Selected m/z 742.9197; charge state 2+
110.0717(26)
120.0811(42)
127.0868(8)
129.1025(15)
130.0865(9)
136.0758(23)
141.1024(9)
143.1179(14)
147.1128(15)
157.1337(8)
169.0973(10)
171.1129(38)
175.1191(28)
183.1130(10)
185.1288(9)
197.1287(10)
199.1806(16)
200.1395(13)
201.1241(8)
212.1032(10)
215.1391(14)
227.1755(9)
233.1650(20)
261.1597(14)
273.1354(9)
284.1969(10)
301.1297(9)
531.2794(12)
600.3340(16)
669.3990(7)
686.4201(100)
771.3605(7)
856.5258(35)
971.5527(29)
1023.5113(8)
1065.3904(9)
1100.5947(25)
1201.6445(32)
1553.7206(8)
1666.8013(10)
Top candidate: VALTEDGIPLSTLR [99%]
Modified residues: none
Calculated monoisotopic mass: 1483.8246 Da
Precursor error: +0.2 ppm
Intensity explained: 54%
Cleavages seen: 7 of 13
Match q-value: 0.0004
Precursor neutral mass: 1483.825 Da
Order not fixed by the main ion series: V1-A2, G7-I8, P9-L13
Fragment matches:
175.1191,y1
686.4201,y6
856.5258,y8
971.5527,y9
1100.5947,y10
1201.6445,y11
171.1129,b2
284.1969,b3
669.3990,y6-NH3
143.1179,a2
157.1337,int AL-CO
183.1130,int LS-H2O
185.1288,int AL
197.1287,int LT-H2O
201.1241,int LS
215.1391,int LT

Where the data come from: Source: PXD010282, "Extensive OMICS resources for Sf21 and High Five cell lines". The study covers Spodoptera frugiperda and Trichoplusia ni. Sample details: strain: Sf21; material: cells; extract: tryptic peptides, high pH reversed-phase prefractionated; method: MaxQuant Andromeda peak list, HCD FTMS. Enzyme used for proteolysis: trypsin. Multiply charged fragments may be listed at their singly charged m/z, since the data were charge-deconvoluted.